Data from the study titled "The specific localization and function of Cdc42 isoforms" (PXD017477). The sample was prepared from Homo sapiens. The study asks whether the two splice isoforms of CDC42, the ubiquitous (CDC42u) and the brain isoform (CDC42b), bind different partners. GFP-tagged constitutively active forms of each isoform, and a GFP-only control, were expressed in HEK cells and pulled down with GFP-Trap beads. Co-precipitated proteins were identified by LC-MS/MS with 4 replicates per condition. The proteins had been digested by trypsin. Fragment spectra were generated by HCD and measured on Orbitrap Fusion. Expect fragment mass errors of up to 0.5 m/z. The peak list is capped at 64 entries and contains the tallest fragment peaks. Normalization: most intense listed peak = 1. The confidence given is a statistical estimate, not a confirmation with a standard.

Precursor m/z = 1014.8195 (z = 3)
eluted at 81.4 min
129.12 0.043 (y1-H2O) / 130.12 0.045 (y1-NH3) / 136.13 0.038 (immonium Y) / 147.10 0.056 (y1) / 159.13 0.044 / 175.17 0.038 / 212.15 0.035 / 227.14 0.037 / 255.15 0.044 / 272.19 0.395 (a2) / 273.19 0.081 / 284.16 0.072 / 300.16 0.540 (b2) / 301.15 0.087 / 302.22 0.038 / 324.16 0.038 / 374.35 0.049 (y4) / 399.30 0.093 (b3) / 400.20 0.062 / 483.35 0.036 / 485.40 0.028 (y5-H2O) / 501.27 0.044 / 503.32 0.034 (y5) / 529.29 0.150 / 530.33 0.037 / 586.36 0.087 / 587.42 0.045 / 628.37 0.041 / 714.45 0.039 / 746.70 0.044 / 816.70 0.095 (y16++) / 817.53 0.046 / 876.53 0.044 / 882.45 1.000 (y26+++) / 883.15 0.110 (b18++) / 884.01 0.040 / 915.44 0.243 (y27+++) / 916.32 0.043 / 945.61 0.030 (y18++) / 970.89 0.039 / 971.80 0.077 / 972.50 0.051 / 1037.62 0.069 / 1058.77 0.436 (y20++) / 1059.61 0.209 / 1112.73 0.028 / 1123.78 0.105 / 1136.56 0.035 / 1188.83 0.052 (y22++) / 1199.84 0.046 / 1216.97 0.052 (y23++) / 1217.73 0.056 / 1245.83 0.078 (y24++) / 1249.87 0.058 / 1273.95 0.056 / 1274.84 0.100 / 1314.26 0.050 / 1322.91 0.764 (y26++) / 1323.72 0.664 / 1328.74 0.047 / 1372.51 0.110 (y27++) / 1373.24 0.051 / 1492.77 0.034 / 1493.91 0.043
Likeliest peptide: WIVPGGGMEPEEEPGGAAVREVYEEAGVK
Reliability: high
Modified residues: none
Formula: C134H204N34O45S
Matched intensity: 58%
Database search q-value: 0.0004
Precursor neutral mass: 3041.437 Da
Order taken from the database: W1-I2, P4-G5, M8-E9, P10-E11, P14-A18, V19-E24, A26-V28